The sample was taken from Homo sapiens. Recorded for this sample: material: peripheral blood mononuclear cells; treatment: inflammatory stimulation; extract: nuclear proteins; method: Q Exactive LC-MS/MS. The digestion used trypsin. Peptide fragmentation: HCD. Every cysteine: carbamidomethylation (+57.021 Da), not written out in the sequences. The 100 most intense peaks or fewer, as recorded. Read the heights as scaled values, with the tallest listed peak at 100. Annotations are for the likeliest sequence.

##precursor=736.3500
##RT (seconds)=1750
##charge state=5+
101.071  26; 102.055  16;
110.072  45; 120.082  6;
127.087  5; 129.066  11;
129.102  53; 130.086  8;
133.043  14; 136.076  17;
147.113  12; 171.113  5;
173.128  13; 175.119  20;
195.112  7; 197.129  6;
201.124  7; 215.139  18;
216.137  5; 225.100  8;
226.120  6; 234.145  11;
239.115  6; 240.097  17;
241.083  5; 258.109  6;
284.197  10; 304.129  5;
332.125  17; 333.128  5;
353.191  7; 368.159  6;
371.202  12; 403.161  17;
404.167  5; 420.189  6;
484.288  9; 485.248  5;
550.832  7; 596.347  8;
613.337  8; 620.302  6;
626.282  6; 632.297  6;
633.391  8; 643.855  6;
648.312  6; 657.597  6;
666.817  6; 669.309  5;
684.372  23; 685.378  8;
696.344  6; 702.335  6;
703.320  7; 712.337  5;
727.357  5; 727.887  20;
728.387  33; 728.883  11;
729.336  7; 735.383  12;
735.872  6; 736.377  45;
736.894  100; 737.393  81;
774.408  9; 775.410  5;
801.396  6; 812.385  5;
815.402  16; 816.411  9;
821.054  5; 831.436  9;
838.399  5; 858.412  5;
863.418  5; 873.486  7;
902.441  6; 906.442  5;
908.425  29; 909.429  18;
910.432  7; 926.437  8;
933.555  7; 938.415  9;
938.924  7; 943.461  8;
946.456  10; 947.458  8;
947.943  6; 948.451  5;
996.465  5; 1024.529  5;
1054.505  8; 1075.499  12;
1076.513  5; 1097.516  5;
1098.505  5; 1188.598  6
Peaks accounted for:
147.113: y1
234.145: y2
371.202: y3
484.288: y4
613.337: y5
684.372: y6
815.402: y7
943.461: y8
403.161: b3
129.102: y1-18
130.086: y1-17
216.137: y2-18
353.191: y3-18
926.437: y8-17
1054.505: y9-17
947.943: y16-18^2
838.399: b15-18^2
938.415: b17-18^2
102.055: a1
215.139: a2
258.109: internal ADA
332.125: internal MAE
101.071: imm. Q
110.072: imm. H
133.043: imm. C(cam)
333.128: internal MAE isotope
404.167: b3 isotope
685.378: y6 isotope
816.411: y7 isotope
938.924: b17-18^2 isotope
948.451: y16-18^2 isotope
First choice: ELCHTQSSHASLRADAEKAQEQQQQMAELHSK via the M+1 peak
Estimated probability: 0.80
Other possibilities: something unlisted (prob. 0.20)